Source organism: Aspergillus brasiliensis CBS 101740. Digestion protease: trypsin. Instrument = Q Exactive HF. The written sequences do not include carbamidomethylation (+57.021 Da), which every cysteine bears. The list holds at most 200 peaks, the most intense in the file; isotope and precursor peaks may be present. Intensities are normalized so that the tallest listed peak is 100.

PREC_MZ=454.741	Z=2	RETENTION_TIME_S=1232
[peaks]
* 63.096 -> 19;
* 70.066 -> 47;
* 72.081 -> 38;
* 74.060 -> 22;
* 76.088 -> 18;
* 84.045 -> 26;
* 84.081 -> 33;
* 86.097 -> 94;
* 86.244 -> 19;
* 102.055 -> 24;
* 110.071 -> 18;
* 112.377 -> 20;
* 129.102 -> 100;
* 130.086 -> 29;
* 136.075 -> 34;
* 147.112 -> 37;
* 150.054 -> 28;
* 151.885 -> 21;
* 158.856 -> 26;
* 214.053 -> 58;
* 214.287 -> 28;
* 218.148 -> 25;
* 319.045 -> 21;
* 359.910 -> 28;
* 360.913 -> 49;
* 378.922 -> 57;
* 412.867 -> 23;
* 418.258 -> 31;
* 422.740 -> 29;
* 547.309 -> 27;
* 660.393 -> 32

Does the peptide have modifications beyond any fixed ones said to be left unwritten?
Yes. Present: oxidation on M2.

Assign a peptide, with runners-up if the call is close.
TM(+15.99)IESLAK
Reliability: 0.99

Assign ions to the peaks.
129.102 is y1-H2O, 86.097 is imm. L/I, 147.112 is y1, 84.081 is imm. K-NH3, 660.393 is y6, 418.258 is y4, 130.086 is y1-NH3, 422.740 is precursor-CH4SO²⁺, 547.309 is y5, 84.045 is imm. E-H2O, 218.148 is y2, 102.055 is imm. E, 74.060 is a1

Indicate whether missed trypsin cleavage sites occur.
Missed sites: 0.

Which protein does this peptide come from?
Fatty acid synthase subunit alpha (ASPBRDRAFT_205359, A0A1L9UUG5), residues 1729 to 1736.

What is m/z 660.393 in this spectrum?
The annotation at m/z 660.393 is y6, which stands for the last 6 residues (IESLAK), charge 1+.

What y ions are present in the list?
y1, y2, y4, y5 and y6.